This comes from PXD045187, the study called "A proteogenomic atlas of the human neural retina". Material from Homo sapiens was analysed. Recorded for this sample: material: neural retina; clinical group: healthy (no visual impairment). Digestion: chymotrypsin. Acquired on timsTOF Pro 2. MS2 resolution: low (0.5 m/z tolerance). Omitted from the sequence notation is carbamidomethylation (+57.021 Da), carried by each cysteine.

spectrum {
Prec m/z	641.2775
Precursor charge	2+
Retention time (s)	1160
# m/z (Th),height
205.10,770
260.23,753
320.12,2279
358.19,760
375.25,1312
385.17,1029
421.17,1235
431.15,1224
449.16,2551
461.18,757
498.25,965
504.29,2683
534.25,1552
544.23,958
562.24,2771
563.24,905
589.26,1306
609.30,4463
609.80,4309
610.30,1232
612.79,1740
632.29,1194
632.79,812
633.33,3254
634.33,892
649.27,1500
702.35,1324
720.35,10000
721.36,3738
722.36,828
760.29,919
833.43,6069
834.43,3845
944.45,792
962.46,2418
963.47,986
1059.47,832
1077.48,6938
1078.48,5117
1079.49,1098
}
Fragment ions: y2 at 260.23; y3 at 375.25; y4 at 504.29; y5 at 633.33; y6 at 720.35; y7 at 833.43; y8 at 962.46; y9 at 1077.48; y10++ at 612.79; b2 at 205.10; b3 at 320.12; b4 at 449.16; b5 at 562.24; b6 at 649.27; y3-NH3 at 358.19; y6-H2O at 702.35; y8-H2O at 944.45; y9-H2O at 1059.47; b4-H2O at 431.15; b5-H2O at 544.23; b7-H2O at 760.29; a4 at 421.17; a5 at 534.25; parent-H2O++ at 632.29; b5 isotope at 563.24; y5 isotope at 634.33; y6 isotope at 721.36; y7 isotope at 834.43; y8 isotope at 963.47; y9 isotope at 1078.48
Peptide matches:
#1 GM[Oxidation]DELSEEDKL - 99%
Elemental formula: C51H84N12O24S
Matched intensity: 81%
Backbone bonds with an ion: 9 of 10
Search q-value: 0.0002
Protein match: ATP synthase F(1) complex subunit beta, mitochondrial (ATP5F1B, P06576)
Species: Homo sapiens
Precursor neutral mass: 1280.540 Da
Order taken from the database: K10-L11